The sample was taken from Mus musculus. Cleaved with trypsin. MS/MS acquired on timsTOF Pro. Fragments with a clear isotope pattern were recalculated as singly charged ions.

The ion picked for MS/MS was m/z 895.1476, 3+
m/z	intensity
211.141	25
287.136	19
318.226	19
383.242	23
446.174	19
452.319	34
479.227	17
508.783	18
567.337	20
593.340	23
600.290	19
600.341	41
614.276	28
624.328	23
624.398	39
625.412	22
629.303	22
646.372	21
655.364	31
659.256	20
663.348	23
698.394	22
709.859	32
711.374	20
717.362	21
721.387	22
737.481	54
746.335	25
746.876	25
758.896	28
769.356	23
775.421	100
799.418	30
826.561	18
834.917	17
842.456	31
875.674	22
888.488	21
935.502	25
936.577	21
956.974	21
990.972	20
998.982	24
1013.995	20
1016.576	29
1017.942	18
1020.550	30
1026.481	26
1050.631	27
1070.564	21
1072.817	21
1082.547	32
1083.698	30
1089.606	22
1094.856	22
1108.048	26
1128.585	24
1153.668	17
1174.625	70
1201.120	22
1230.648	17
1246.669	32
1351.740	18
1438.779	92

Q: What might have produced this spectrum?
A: KLPLTALAQNMQEASAQLEESLLGK [0.99]

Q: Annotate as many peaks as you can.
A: 452.319 -> b4+; 508.783 -> y9++; 624.398 -> b6+; 646.372 -> y6+; 655.364 -> b12++; 711.374 -> b13-NH3++; 737.481 -> b7+; 746.876 -> b14-NH3++; 775.421 -> y7+; 888.488 -> y8+; 936.577 -> b9+; 1016.576 -> y9+; 1050.631 -> b10+; 1070.564 -> y10-NH3+; 1108.048 -> y21-NH3++; 1174.625 -> y11+; 1438.779 -> b13+

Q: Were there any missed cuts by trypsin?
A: The missed-cleavage count is 1, with no cut after K1.

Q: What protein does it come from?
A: Rho GTPase-activating protein 17 (Arhgap17, Q3UIA2), residues 68 to 92.

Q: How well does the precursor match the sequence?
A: Referenced to the computed m/z of 895.1493, the error is -2.0 ppm.